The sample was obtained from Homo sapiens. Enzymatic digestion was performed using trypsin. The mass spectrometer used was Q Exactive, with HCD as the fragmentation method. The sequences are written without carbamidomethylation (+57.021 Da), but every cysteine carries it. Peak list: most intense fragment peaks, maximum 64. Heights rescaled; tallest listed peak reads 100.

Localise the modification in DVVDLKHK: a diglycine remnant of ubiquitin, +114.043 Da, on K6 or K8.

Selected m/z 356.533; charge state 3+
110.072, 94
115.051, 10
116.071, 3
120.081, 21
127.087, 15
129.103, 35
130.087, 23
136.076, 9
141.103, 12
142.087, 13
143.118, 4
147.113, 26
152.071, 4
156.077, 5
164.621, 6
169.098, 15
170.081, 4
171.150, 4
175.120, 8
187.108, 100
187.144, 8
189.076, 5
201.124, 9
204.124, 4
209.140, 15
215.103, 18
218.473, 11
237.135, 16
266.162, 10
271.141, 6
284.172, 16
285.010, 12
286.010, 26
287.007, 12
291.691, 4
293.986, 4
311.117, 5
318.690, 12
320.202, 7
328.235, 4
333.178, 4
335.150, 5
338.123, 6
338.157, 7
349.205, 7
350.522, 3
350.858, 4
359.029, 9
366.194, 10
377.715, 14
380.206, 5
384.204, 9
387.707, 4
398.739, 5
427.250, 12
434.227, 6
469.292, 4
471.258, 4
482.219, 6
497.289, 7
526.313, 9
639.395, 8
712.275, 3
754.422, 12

On the basis of y1 at 147.113 and y2 at 284.172, the site that fits is K6, not K8. Assigned site K6: DVVDLK[GG]HK.

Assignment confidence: near certain, 99%
Peak annotations: [(187.108, "a2"), (110.072, "H immonium"), (129.103, "y1-H2O"), (147.113, "y1"), (130.087, "y1-NH3"), (215.103, "b2"), (284.172, "y2"), (377.715, "y5++"), (427.250, "y6++"), (754.422, "y5"), (266.162, "y2-H2O"), (384.204, "b6-NH3++"), (526.313, "y3"), (639.395, "y4"), (320.202, "y4++"), (380.206, "int(K[GG]H)"), (471.258, "int(DLK[GG])"), (350.858, "precursor-NH3+++")]